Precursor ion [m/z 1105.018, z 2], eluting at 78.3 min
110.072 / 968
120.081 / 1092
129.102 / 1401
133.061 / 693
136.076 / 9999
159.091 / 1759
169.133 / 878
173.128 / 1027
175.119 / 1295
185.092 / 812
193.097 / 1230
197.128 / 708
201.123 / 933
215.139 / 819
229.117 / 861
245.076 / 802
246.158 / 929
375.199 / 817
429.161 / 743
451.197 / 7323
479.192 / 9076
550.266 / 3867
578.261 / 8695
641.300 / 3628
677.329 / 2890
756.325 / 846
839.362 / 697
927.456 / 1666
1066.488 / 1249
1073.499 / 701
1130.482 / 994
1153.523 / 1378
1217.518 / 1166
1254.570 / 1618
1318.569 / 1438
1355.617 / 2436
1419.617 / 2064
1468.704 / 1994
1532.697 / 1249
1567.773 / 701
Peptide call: [-17.0265]-QFGYVVLTTSGGIM[+15.9949]DHEEAR 0.99
Modified residues: cyclisation to pyroglutamate on the N-terminus and oxidation on M14
Elemental formula: C96H145N25O33S
Theoretical neutral mass: 2208.0157 Da
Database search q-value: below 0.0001
Measured neutral mass: 2208.021 Da
Peak annotations:
110.072 / 968 "imm. H"
120.081 / 1092 "imm. F"
129.102 / 1401 "?"
133.061 / 693 "?"
136.076 / 9999 "imm. Y"
159.091 / 1759 "?"
169.133 / 878 "?"
173.128 / 1027 "?"
175.119 / 1295 "y1"
185.092 / 812 "?"
193.097 / 1230 "?"
197.128 / 708 "internal LT-H2O"
201.123 / 933 "?"
215.139 / 819 "internal LT"
229.117 / 861 "?"
245.076 / 802 "?"
246.158 / 929 "y2"
375.199 / 817 "y3"
429.161 / 743 "?"
451.197 / 7323 "a4"
479.192 / 9076 "b4"
550.266 / 3867 "a5"
578.261 / 8695 "b5"
641.300 / 3628 "y5"
677.329 / 2890 "b6"
756.325 / 846 "y6"
839.362 / 697 "y7-CH4SO"
927.456 / 1666 "?"
1066.488 / 1249 "y10-CH4SO"
1073.499 / 701 "?"
1130.482 / 994 "y10"
1153.523 / 1378 "y11-CH4SO"
1217.518 / 1166 "y11"
1254.570 / 1618 "y12-CH4SO"
1318.569 / 1438 "y12"
1355.617 / 2436 "y13-CH4SO"
1419.617 / 2064 "y13"
1468.704 / 1994 "y14-CH4SO"
1532.697 / 1249 "y14"
1567.773 / 701 "y15-CH4SO"

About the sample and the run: Taxon: Drosophila melanogaster. For digestion, trypsin was used. The spectra come from Q Exactive, and fragmentation was by HCD.